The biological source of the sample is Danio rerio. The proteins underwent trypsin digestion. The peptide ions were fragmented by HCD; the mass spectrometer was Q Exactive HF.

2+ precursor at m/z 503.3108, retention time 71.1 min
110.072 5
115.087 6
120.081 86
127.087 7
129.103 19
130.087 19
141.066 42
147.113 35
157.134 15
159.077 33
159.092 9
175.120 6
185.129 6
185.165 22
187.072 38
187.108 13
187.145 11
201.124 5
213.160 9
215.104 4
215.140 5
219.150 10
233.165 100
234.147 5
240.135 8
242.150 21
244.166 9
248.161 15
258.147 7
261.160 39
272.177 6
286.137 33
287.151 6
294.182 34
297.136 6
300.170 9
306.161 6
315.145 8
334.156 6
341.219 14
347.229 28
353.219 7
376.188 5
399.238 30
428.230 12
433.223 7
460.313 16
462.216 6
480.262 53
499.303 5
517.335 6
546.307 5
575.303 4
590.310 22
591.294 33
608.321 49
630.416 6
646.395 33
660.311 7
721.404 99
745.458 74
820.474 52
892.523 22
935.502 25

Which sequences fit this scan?
1. LFVWIVTK: 0.99

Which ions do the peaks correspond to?
- 120.08: immonium F
- 129.10: y1-H2O
- 130.09: y1-NH3
- 147.11: y1
- 159.09: immonium W
- 233.17: a2
- 248.16: y2
- 261.16: b2
- 347.23: y3
- 399.24: internal VWI
- 433.22: internal FVW
- 460.31: y4
- 546.31: b4
- 646.40: y5
- 745.46: y6
- 892.52: y7
Looks chimeric with: ADVLQWFK (2+, m/z 503.77): b2 187.07, y2 294.18, y3 480.26, y4 608.32, y5 721.40, y6 820.47, y7 935.50